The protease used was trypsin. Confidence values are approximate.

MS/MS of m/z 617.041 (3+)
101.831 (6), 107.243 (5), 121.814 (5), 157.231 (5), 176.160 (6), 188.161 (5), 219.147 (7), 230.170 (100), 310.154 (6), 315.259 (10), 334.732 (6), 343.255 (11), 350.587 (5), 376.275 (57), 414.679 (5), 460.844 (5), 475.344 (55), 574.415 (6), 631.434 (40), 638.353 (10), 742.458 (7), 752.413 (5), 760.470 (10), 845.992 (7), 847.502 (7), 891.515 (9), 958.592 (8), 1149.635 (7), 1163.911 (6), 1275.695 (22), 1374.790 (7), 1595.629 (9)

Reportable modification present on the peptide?
Yes. On the peptide: a TMT 6/10/11-plex tag on the N-terminus, a TMT 6/10/11-plex tag on K2 and a TMT 6/10/11-plex tag on K10.

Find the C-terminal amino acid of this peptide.
K (lysine).

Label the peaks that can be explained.
376.28 → y1
475.34 → y2
574.42 → y3
631.43 → y4
760.47 → y5
891.52 → y6
343.26 → b1
958.59 → b4
1275.70 → b7
638.35 → b7++
1374.79 → b8
742.46 → y5-H2O
315.26 → a1
230.17 → intact tag

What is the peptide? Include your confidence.
(+229.16)-LK(+229.16)EEMEGVVK(+229.16) [secure, 99%]

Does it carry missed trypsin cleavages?
1; cleavage was missed after K2.